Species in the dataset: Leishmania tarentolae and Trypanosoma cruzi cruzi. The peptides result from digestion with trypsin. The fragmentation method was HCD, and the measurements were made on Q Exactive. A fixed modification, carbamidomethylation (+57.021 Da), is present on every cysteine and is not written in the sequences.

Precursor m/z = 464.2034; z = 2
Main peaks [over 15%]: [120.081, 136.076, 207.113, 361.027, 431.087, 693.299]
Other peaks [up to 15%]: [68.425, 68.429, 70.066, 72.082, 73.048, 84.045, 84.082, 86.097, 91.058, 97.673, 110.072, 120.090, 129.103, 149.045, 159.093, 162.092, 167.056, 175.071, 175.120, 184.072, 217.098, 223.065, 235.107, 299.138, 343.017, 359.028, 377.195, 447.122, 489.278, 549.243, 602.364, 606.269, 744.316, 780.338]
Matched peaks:
y1 +R 175.120
y3 +AM 377.195
y5 +GD 549.243
y6 +G 606.269
y7 +S 693.299
y8 +S 780.338
b2 +FS 235.107
b2-18 217.098
a2 207.113
internal SS 175.071
imm. F 120.081
Candidate peptides:
  FSSGGDAMR 99%
Elemental formula: C37H58N12O14S
Calculated monoisotopic mass: 926.3916 Da
Precursor mass error: +0.7 ppm
Matched intensity: 49%
Backbone bonds with an ion: 6 of 8
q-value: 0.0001
From protein: Uncharacterized protein (LtaPh_0302100, A0A640K950)
Residues: 230-238
Organism: Leishmania tarentolae
Measured neutral mass: 926.392 Da
Residues whose order the peaks leave open: G5-D6, A7-M8